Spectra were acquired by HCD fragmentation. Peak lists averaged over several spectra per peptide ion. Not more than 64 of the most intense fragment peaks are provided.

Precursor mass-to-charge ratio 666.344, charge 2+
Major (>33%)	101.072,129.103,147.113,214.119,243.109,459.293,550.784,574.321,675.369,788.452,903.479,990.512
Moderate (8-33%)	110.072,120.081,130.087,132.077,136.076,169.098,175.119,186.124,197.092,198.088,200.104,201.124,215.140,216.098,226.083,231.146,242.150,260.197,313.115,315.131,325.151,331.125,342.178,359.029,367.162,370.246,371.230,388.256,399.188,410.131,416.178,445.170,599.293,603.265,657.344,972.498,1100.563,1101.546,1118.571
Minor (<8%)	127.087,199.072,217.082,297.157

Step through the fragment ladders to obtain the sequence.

Neutral mass 1330.673 Da (precursor m/z 666.344, 2+).

y series | from C-terminus | start H2O + H+ (19.018):
y1 147.113: +128.095 = K
y2 260.197: +113.084 = L/I
y3 388.256: +128.059 = Q
y4 459.293: +71.037 = A
y5 574.321: +115.028 = D
y6 675.369: +101.048 = T
y7 788.452: +113.083 = L/I
y8 903.479: +115.027 = D
y9 990.512: +87.033 = S
y10 1118.571: +128.059 = Q
Intact peptide (MH+) less the final y ion: 213.11 = a gap that fits G + R, or N + V (order open)

b series, N-terminal residue first, counted from a proton (1.007):
b2 214.119: +213.112 = a gap that fits G + R, or N + V (order open)
b3 342.178: +128.059 = Q

Reading, N- to C-terminus: <213.112>QSDLTDAQLK (unresolved stretches are given as masses). Leu and Ile weigh the same, so both are written L.

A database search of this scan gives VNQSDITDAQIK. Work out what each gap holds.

213.112: VN, 213.111 by calculation
Whole peptide: calculated 1330.673 Da, measured 1330.673.

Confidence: 99%
Peak assignments: 101.072 (immonium Q), 129.103 (y1-H2O), 130.087 (y1-NH3), 147.113 (y1), 186.124 (a2), 197.092 (b2-NH3), 198.088 (int QS-H2O), 199.072 (int TD-H2O), 200.104 (int AQ), 214.119 (b2), 215.140 (int IT), 216.098 (int QS), 217.082 (int TD), 242.150 (int QI), 243.109 (int NQ), 260.197 (y2), 313.115 (int QSD-H2O), 315.131 (int DAQ), 325.151 (b3-NH3), 331.125 (int QSD), 342.178 (b3), 370.246 (y3-H2O), 371.230 (y3-NH3), 388.256 (y3), 416.178 (int TDAQ), 445.170 (int NQSD), 459.293 (y4), 550.784 (y10-H2O++), 574.321 (y5), 675.369 (y6), 788.452 (y7), 903.479 (y8), 972.498 (y9-H2O), 990.512 (y9), 1100.563 (y10-H2O), 1101.546 (y10-NH3), 1118.571 (y10)